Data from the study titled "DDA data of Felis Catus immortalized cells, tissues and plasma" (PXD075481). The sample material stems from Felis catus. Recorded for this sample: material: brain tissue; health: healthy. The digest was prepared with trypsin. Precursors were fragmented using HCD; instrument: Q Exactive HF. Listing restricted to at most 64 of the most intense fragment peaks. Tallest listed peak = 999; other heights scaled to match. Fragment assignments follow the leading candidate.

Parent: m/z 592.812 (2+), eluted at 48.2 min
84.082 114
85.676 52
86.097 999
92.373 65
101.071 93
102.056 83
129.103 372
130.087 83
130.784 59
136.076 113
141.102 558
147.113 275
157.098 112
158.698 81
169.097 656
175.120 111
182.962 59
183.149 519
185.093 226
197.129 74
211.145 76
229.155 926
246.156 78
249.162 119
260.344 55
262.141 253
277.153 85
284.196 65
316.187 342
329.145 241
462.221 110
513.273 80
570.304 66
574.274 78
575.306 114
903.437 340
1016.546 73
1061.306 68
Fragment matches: 86.097 L/I immonium | 169.097 b2 | 141.102 a2 | 183.149 internal PI-CO | 129.103 y1-H2O | 903.437 y8 | 147.113 y1 | 262.141 y2 | 329.145 internal NDV | 84.082 K-NH3 immonium | 575.306 y5 | 462.221 y4 | 130.087 y1-NH3 | 102.056 E immonium | 211.145 internal PI | 284.196 internal VLA
Match: APINDVLAEDK, probability 0.99
Modifications: none
Formula: C51H85N13O19
Theoretical neutral mass: 1183.6085 Da
Backbone bonds with an ion: 6 of 10
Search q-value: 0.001
Protein: Mitochondrial ribosomal protein S22 (MRPS22, A0ABI7XTS0)
Organism: Felis catus
Neutral mass: 1183.609 Da
Order not shown by the fragments: A1-P2, N4-V6, A8-E9